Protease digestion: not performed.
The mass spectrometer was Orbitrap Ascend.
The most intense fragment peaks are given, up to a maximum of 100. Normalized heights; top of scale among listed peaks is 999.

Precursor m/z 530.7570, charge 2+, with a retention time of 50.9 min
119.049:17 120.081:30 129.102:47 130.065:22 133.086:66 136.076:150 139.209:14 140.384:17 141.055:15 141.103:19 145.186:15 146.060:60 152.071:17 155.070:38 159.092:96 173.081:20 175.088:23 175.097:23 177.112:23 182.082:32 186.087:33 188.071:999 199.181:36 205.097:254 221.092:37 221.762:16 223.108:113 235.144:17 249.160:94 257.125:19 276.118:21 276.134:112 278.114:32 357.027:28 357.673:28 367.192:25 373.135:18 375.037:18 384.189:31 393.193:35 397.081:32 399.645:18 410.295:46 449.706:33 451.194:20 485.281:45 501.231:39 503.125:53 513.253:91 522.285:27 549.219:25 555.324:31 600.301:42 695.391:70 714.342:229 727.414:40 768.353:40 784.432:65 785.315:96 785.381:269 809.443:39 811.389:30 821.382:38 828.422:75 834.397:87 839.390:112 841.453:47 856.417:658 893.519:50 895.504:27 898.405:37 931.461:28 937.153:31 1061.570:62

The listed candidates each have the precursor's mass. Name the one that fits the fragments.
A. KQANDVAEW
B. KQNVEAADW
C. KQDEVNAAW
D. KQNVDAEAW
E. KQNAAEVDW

C, which is KQDEVNAAW. Matched fragment ions of the b and y series: 2 for A, 2 for B, 9 for C, 5 for D and 2 for E.

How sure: very high, 99%
Ion assignments: 856.417 is b8; 785.381 is b7; 205.097 is y1; 714.342 is b6; 276.134 is y2; 839.390 is b8-NH3; 159.092 is W immonium; 828.422 is a8; 600.301 is b5; 768.353 is b7-NH3; 501.231 is b4; 393.193 is b7^2; 384.189 is b7-H2O^2; 357.673 is b6^2; 257.125 is int NAA; 373.135 is int QDE